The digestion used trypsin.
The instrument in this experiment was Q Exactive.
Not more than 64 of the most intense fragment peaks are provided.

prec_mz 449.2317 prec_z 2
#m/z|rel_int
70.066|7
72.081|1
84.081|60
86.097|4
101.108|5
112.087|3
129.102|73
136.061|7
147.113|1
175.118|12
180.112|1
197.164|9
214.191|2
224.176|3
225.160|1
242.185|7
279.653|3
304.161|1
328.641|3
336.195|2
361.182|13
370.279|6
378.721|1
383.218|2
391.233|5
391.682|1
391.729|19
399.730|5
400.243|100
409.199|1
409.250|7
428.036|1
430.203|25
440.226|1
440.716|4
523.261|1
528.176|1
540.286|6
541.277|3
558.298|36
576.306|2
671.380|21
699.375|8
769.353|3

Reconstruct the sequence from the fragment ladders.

Precursor record: m/z 449.2317 | charge 2+ | neutral mass 896.449 Da.

From the C-terminus, the y series, with water plus one proton (19.018) as its origin:
y1 175.118: +156.100 = R
y2 304.161: +129.043 = E
y3 361.182: +57.021 = G
y4 528.176: +166.994 = S(+79.97)
y6 769.353: +241.177 = tentatively K + L/I, order unknown
MH+ - last y ion: 128.10 = K

b series (read from the N-terminus; start 1.007, a proton):
b2 242.185: +241.178 = tentatively K + L/I, order unknown
b3 370.279: +128.094 = K

Across the two ladders, b 242.185 to the complement of y 769.353: 113.07 = L/I

It matches KIKS(ph)GER, which is 896.448 Da by calculation. Telling L from I takes more than these masses.

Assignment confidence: 0.99
Annotated peaks:
parent-H3PO4 2+: 400.243
imm(K-NH3): 84.081
y5-H3PO4: 558.298
y4-H3PO4: 430.203
y6-H3PO4: 671.380
y3: 361.182
y1: 175.118
b2: 242.185
b3: 370.279
a1: 101.108
imm(L/I): 86.097
parent-NH3 2+: 440.716
imm(R-NH3): 112.087
y5 2+: 328.641
b2-H2O: 224.176
y5-H3PO4 2+: 279.653
y6: 769.353
y6-H3PO4 2+: 336.195
a2: 214.191
b2-NH3: 225.160
y4: 528.176
parent-H2O 2+: 440.226
y2: 304.161